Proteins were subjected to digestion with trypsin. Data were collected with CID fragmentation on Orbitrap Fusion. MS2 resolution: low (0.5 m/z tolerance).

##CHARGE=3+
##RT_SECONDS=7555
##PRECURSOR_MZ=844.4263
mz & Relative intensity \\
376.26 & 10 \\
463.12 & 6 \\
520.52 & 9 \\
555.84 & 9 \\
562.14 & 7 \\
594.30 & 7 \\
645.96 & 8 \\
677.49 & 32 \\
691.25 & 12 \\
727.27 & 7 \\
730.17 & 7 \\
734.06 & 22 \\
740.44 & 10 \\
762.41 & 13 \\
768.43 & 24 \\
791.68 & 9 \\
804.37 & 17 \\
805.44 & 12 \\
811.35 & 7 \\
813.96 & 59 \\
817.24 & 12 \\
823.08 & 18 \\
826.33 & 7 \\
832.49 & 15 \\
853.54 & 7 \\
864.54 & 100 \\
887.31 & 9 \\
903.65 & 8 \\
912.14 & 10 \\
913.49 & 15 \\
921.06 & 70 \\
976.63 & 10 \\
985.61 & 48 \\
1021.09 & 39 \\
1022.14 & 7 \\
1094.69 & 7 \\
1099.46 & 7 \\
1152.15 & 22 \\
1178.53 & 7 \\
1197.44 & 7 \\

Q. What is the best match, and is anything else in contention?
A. VEDM[+15.9949]AELTC[+57.0215]LNEASVLHNLK[+229.1629] 99%

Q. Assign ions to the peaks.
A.
376.26	y1+
740.44	y4+
853.54	y5+
520.52	y7++
555.84	y8++
677.49	y10++
734.06	y11++
813.96	y12++
864.54	y13++
921.06	y14++
985.61	y15++
1021.09	y16++
1094.69	y17++
730.17	y17+++
1152.15	y18++
768.43	y18+++
562.14	b5+
691.25	b6+
804.37	b7+
1178.53	b10+
912.14	y14-H2O++
976.63	y15-H2O++
463.12	a4+
887.31	b8-H2O+ or b16-H2O++

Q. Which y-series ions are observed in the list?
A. y1, y4, y5, y7, y8, y10, y11, y12, y13, y14, y15, y16, y17 and y18.

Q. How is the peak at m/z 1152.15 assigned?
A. Ion: y18++. m/z: 1152.15. Corresponds to the last 18 residues (DMAELTCLNEASVLHNLK), charge 2+.

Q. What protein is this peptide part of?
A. Myosin-10 (MYH10, P35580), residues 87 to 106; number of other genes with the same peptide: 1.